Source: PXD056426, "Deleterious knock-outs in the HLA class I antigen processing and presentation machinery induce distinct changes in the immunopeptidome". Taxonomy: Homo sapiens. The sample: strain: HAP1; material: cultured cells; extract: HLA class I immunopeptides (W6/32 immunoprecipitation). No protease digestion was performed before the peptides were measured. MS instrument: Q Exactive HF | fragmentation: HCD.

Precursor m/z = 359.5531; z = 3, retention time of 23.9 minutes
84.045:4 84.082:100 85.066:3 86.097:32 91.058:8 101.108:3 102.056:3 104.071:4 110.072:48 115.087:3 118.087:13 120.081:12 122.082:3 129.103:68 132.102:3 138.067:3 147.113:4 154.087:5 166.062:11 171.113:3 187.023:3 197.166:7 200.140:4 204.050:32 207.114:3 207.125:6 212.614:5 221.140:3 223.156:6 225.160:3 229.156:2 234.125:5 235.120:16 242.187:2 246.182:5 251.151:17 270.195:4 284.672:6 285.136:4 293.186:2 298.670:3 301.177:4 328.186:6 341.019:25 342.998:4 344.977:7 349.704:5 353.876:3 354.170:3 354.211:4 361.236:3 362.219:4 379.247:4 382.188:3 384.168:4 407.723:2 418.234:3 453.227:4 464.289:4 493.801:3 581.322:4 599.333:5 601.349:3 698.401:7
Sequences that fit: {"KLHPHFAKV": 0.99}
Calculated mass: 1075.6291 Da; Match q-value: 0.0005; Protein match: Hexokinase-2 (HK2, P52789); Position in protein: 866-874; Taxon: Homo sapiens; Measured neutral mass: 1075.637 Da
What each peak is: 84.082 (K-17 immonium); 86.097 (L/I immonium); 101.108 (a1); 110.072 (H immonium); 118.087 (y1); 120.081 (F immonium); 225.160 (b2-17); 229.156 (y2-17); 242.187 (b2); 246.182 (y2); 298.670 (b5-17^2+); 301.177 (y5^2+); 349.704 (y6^2+); 353.876 (p-17^3+); 361.236 (b3-18); 362.219 (b3-17); 379.247 (b3); 382.188 (int(PHF)); 407.723 (b7-17^2+); 418.234 (y7^2+); 453.227 (int(PHFA)); 464.289 (y4); 581.322 (int(PHFAK)); 601.349 (y5); 698.401 (y6)